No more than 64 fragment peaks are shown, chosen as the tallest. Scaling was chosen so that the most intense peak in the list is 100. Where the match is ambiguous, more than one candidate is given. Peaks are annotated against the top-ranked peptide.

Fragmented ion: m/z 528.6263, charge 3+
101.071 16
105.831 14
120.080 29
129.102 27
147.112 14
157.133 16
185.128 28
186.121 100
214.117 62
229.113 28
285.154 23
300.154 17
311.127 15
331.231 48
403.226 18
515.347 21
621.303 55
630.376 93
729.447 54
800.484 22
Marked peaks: 147.11 -> y1 | 331.23 -> y3 | 515.35 -> y5 | 630.38 -> y6 | 729.45 -> y7 | 800.48 -> y8 | 214.12 -> b2 | 285.15 -> b3 | 129.10 -> y1-H2O | 186.12 -> a2 | 157.13 -> AL-CO internal | 185.13 -> AL internal | 300.15 -> DAI internal | 101.07 -> Q immonium
Plausible peptides:
* NVALEEQAVDAIIAK	99%
Calculated mass: 1582.8566 Da
Precursor mass error: +0.3 ppm
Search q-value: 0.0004
Measured neutral mass: 1582.857 Da
Order not fixed by the main ion series: N1-V2, L4-Q7, A11-I12, I13-A14

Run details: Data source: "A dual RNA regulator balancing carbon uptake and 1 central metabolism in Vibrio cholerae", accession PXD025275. Biological source: Vibrio cholerae O1 biovar El Tor str. N16961. Experimental condition: material: cell lysate immunoprecipitate; genotype: wild type with SPA-tagged vcdP over-expression plasmid; treatment: anti-FLAG pull-down; medium: LB; time: mid-log phase. The sample was digested using trypsin. Mass spectrometer Q Exactive Plus, fragmentation HCD.